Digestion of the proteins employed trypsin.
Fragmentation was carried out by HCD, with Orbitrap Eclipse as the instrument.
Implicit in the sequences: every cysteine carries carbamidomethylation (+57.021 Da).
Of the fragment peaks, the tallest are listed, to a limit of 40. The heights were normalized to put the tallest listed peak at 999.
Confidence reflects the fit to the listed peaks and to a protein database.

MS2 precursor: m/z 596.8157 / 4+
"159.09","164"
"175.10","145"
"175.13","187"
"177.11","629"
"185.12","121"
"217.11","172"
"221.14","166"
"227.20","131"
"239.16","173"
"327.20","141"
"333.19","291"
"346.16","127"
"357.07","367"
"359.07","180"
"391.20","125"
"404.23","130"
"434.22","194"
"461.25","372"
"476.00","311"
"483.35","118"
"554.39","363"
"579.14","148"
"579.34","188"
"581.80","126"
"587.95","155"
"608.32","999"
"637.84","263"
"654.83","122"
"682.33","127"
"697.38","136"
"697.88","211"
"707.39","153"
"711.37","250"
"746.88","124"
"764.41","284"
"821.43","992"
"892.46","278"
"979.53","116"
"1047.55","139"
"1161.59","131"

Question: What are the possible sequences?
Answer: GKDDKINYLIGGFAAGGVFGAWK
Est. probability: 0.99
Other possibilities: none close

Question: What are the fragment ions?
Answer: 333.19: y2 | 404.23: y3 | 461.25: y4 | 608.32: y5 | 707.39: y6 | 764.41: y7 | 821.43: y8 | 892.46: y9 | 1047.55: b9 | 637.84: b12^2 | 711.37: b13^2 | 746.88: b14^2 | 391.20: int INY | 159.09: immonium W

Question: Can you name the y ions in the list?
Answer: y2, y3, y4, y5, y6, y7, y8 and y9.